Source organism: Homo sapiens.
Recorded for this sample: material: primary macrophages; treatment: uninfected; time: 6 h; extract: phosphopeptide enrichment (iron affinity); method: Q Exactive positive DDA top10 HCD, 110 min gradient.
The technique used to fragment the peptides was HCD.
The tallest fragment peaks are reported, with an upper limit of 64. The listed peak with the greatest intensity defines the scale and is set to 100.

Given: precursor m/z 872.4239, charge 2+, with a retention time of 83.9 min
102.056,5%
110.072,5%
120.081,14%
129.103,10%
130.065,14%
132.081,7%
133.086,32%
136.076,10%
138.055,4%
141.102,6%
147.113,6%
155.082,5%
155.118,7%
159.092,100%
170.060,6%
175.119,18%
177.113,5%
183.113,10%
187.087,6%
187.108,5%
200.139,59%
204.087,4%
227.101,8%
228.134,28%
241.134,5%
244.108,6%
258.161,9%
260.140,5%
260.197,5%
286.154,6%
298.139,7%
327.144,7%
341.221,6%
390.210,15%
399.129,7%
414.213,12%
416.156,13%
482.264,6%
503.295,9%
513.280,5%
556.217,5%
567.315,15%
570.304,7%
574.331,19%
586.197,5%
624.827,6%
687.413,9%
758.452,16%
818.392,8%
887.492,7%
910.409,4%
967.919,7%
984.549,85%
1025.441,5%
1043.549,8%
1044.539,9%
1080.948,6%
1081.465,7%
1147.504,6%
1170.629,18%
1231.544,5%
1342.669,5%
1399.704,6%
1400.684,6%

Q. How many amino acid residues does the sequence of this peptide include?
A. Residue count: 16.

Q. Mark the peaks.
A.
102.056  imm E
159.092  imm W
175.119  y1
227.101  internal PE
244.108  internal WG
286.154  y2-17
298.139  internal PEA
327.144  b3-18
390.210  y3
416.156  internal WGGD
482.264  internal PEALA
503.295  y4
556.217  b6-18
574.331  y5
687.413  y6
758.452  y7
887.492  y8
984.549  y9
1170.629  y10
1342.669  y12
1399.704  y13

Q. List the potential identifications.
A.
1. GTWGGDWPEALAISQR - 99%

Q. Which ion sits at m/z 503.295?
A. At m/z 503.295: y4, corresponding to the last 4 residues (ISQR), charge 1+.

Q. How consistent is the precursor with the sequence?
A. m/z (calc) = 872.4261; error = -2.5 ppm.